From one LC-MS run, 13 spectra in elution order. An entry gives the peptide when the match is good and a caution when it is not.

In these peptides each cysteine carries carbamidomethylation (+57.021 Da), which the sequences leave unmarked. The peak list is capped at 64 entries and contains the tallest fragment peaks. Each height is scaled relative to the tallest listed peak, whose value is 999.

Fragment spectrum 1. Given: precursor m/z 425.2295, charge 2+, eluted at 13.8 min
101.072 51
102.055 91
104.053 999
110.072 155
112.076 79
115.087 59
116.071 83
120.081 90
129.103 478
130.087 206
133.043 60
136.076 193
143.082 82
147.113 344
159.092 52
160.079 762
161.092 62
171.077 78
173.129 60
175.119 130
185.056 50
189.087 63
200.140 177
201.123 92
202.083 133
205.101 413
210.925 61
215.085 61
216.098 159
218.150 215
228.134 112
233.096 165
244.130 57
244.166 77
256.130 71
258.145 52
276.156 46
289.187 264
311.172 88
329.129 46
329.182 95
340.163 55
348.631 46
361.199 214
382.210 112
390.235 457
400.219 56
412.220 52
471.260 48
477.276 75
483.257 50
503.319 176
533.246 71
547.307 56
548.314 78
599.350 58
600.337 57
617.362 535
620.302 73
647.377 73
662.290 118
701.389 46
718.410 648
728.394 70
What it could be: {"MTNITAAK": "99%"}
Theoretical neutral mass: 848.4426 Da
Explained intensity: 62%
Assigned peaks: M immonium at 104.053; int(AA-CO) at 115.087; y1-H2O at 129.103; y1-NH3 at 130.087; int(AA) at 143.082; y1 at 147.113; y2-H2O at 200.140; y2-NH3 at 201.123; a2 at 205.101; b2-H2O at 215.085; int(TN) at 216.098; y2 at 218.150; int(NI) at 228.134; b2 at 233.096; int(TAA) at 244.130; y3 at 289.187; int(TNI-H2O) at 311.172; b3-H2O at 329.129; int(TNI) at 329.182; y4 at 390.235; int(NITA) at 400.219; y5 at 503.319; y6-H2O at 599.350; y6-NH3 at 600.337; y6 at 617.362; y7-NH3 at 701.389; y7 at 718.410

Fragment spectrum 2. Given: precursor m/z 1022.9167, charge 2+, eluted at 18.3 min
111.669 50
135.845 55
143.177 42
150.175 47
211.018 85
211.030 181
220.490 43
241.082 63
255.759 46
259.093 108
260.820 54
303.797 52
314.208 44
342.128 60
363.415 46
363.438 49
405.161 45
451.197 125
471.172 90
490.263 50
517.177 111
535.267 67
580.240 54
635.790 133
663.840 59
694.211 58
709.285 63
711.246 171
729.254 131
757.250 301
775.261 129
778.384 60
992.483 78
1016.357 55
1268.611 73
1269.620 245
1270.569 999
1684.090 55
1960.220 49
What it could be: none found

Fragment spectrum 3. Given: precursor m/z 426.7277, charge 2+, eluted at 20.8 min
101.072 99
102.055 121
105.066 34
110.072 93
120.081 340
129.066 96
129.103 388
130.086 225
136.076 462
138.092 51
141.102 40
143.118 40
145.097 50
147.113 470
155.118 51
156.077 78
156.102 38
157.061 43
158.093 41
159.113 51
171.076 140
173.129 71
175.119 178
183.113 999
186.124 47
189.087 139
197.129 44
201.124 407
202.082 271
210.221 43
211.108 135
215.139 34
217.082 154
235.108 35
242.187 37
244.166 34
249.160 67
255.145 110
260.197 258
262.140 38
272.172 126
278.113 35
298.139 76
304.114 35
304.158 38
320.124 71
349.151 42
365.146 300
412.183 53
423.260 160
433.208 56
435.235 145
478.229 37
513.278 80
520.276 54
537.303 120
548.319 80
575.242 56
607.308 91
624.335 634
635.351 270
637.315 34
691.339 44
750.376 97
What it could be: {"EVSNYLK": "95%"}
Theoretical neutral mass: 851.4389 Da
Explained intensity: 47%
Assigned peaks: a1 at 102.055; y1-H2O at 129.103; y1-NH3 at 130.086; Y immonium at 136.076; y1 at 147.113; a2 at 201.124; b2-H2O at 211.108; y2-H2O at 242.187; y2 at 260.197; b3-H2O at 298.139; y5-NH3²⁺ at 304.158; int(SNY) at 365.146; b4-H2O at 412.183; y3 at 423.260; int(SNYL) at 478.229; y4-NH3 at 520.276; y4 at 537.303; b5-H2O at 575.242; y5-NH3 at 607.308; y5 at 624.335

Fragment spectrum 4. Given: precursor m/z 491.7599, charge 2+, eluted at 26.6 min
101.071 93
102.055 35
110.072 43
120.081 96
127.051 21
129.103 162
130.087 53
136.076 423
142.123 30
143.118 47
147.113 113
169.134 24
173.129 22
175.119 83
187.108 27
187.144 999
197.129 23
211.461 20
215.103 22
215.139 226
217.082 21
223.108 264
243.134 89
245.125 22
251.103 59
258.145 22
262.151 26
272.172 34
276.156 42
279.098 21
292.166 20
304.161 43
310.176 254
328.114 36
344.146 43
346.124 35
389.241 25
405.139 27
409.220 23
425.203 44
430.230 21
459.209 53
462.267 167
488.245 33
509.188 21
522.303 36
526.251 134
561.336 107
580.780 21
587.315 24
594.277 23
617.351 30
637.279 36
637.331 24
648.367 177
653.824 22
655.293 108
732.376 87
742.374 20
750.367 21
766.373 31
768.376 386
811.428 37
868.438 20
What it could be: unassigned

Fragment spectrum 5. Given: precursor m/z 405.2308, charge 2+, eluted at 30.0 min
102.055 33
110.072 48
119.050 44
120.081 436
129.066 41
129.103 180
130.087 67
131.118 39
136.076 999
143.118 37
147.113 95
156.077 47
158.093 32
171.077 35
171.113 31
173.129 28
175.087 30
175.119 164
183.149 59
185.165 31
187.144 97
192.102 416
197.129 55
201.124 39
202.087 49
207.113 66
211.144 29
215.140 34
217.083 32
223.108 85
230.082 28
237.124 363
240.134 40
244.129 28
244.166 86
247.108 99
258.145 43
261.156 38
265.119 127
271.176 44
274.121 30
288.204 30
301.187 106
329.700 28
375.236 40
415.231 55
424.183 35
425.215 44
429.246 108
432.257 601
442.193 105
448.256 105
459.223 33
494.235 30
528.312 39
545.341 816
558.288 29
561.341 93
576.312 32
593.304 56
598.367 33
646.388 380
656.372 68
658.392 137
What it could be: {"YTIGSLR": "98%"}
Theoretical neutral mass: 808.4443 Da
Explained intensity: 57%
Assigned peaks: Y immonium at 136.076; int(IG-CO) at 143.118; y1-NH3 at 158.093; int(IG) at 171.113; int(SL-CO) at 173.129; y1 at 175.119; int(TI-CO) at 187.144; int(TI-H2O) at 197.129; int(SL) at 201.124; int(TI) at 215.140; a2 at 237.124; int(IGS-H2O) at 240.134; b2-H2O at 247.108; int(IGS) at 258.145; b2 at 265.119; y2-NH3 at 271.176; y2 at 288.204; y3 at 375.236; y4-NH3 at 415.231; y4 at 432.257; y5-NH3 at 528.312; y5 at 545.341; y6 at 646.388

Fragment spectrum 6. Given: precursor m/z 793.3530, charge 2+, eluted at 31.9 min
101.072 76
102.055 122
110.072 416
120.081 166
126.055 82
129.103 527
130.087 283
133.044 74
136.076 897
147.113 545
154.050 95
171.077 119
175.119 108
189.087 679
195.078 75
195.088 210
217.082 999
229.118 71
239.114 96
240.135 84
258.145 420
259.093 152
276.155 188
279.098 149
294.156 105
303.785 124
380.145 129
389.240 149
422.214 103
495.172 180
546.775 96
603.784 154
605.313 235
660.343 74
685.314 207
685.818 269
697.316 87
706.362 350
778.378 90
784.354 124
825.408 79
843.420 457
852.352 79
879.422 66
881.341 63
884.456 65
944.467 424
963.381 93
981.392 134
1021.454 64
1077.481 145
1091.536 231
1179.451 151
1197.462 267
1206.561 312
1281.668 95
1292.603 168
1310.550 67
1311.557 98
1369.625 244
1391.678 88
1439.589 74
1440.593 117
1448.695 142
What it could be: not identified

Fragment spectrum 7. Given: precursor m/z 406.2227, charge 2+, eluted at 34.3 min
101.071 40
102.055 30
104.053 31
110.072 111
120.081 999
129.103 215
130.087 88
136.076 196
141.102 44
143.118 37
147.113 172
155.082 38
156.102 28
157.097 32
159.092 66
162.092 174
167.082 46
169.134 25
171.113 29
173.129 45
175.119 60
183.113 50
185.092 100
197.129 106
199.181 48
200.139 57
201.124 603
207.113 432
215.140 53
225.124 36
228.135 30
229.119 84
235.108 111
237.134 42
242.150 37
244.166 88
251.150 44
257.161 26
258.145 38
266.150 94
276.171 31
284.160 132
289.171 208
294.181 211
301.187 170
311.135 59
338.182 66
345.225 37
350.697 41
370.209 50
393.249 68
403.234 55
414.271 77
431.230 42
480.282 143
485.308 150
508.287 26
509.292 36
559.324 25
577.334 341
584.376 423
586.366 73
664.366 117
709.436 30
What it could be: {"FSPSVFK": "95%"}
Theoretical neutral mass: 810.4276 Da
Explained intensity: 50%
Assigned peaks: F immonium at 120.081; y1-H2O at 129.103; y1-NH3 at 130.087; y1 at 147.113; int(SP-CO) at 157.097; int(SP-H2O) at 167.082; int(SP) at 185.092; a2 at 207.113; b2 at 235.108; int(PSV-H2O) at 266.150; y2-H2O at 276.171; int(PSV) at 284.160; y5²⁺ at 289.171; y2 at 294.181; y3 at 393.249; int(PSVF) at 431.230; y4 at 480.282; y5-H2O at 559.324; y5 at 577.334; y6 at 664.366

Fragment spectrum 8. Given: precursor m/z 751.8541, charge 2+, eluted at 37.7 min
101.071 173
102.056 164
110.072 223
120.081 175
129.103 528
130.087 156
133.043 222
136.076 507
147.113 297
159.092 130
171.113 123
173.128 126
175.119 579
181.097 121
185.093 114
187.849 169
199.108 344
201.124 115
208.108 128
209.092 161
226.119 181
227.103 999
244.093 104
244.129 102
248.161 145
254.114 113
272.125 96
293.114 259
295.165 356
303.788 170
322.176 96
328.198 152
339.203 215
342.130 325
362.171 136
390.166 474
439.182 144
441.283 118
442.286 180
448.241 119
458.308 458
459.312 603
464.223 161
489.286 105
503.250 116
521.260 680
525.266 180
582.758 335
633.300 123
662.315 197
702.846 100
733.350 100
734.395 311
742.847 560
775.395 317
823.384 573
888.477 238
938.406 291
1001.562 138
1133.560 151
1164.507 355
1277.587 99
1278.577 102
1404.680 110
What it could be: {"QPLPEDPYDEATK": "95%"}
Theoretical neutral mass: 1501.6937 Da
Explained intensity: 37%
Assigned peaks: a1 at 101.071; E immonium at 102.056; y1-H2O at 129.103; y1-NH3 at 130.087; Y immonium at 136.076; y1 at 147.113; b2-H2O at 208.108; b2-NH3 at 209.092; b2 at 226.119; y2 at 248.161; b3-NH3 at 322.176; b3 at 339.203; int(PED) at 342.130; int(PEDP) at 439.182; y4 at 448.241; y10²⁺ at 582.758; b6-H2O at 662.315; prec-H2O²⁺ at 742.847; y7 at 823.384; y8 at 938.406; y10 at 1164.507; y11 at 1277.587

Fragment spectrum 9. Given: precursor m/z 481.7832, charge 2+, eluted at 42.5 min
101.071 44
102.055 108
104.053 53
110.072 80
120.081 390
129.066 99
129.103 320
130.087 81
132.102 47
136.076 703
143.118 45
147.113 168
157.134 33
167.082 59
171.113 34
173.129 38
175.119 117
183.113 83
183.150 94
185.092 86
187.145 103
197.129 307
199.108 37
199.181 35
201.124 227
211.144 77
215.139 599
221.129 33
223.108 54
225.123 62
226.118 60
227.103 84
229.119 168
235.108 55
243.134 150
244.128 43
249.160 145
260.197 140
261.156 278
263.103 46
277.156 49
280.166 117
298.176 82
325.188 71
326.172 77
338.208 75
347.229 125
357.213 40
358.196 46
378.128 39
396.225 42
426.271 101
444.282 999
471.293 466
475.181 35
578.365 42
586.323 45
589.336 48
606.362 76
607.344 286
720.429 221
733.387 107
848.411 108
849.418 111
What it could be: {"EILYPSLK": "98%"}
Theoretical neutral mass: 961.5484 Da
Explained intensity: 58%
Assigned peaks: a1 at 102.055; y1-H2O at 129.103; y1-NH3 at 130.087; Y immonium at 136.076; y1 at 147.113; int(PS-H2O) at 167.082; int(SL-CO) at 173.129; int(SL-H2O) at 183.113; int(PS) at 185.092; int(SL) at 201.124; a2 at 215.139; b2-H2O at 225.123; b2 at 243.134; int(LY-CO) at 249.160; y2 at 260.197; int(LY) at 277.156; int(PSL-H2O) at 280.166; int(PSL) at 298.176; b3-H2O at 338.208; y3 at 347.229; y4-H2O at 426.271; y4 at 444.282; y5-H2O at 589.336; y5 at 607.344; y6 at 720.429

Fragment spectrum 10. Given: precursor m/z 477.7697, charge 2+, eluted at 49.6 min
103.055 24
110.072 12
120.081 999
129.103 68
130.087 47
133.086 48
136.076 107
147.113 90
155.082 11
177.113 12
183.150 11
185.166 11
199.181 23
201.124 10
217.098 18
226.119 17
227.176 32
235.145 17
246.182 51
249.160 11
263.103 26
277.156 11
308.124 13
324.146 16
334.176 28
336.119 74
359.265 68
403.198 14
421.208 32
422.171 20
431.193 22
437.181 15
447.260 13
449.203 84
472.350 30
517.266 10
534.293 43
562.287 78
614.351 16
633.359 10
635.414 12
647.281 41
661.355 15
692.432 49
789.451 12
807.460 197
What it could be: {"FGYLDIVK": "35%", "AVYDFVIK": "15%"}
Assigned peaks (best match): F immonium at 120.081; y1-H2O at 129.103; y1-NH3 at 130.087; Y immonium at 136.076; y1 at 147.113; y2 at 246.182; int(YL-CO) at 249.160; int(YL) at 277.156; int(GYL) at 334.176; y3 at 359.265; int(GYLD) at 449.203; y7-H2O at 789.451; y7 at 807.460

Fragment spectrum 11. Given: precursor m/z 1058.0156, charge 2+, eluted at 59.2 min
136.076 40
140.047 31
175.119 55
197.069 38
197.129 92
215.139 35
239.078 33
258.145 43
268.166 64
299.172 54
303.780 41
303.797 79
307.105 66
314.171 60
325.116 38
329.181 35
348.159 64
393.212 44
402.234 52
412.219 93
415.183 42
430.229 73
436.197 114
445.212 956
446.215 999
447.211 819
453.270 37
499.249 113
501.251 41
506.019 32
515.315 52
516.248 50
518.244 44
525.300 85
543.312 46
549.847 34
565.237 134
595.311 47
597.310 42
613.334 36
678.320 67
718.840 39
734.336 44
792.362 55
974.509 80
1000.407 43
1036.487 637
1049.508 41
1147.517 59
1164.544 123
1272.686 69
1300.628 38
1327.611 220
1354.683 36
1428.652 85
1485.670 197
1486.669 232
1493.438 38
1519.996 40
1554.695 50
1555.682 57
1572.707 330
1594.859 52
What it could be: no reliable match

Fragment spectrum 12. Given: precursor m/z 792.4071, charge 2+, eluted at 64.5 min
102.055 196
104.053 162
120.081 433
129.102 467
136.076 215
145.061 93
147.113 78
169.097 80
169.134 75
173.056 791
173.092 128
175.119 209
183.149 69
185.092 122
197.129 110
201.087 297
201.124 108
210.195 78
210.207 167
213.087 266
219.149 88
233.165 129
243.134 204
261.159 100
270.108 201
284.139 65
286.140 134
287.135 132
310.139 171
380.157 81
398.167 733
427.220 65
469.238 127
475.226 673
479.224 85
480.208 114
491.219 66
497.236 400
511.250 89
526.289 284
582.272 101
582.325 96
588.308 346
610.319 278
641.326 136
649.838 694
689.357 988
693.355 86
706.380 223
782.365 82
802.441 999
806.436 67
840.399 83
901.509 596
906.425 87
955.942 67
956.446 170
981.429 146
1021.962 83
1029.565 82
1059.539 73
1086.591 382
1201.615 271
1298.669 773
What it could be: no confident match

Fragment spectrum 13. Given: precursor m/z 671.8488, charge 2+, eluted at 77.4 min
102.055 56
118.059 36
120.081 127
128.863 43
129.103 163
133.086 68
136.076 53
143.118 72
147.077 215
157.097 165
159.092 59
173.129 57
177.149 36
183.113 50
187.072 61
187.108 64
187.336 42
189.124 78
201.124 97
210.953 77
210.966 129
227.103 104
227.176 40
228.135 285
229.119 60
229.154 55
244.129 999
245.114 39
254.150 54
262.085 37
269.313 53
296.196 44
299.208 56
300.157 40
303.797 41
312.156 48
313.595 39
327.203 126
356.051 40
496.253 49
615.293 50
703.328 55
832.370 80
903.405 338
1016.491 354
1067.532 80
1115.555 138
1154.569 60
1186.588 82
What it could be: none found

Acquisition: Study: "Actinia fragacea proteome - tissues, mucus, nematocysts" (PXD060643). organism=Actinia fragacea. The digesting enzyme was trypsin. Setup: Q Exactive HF, HCD.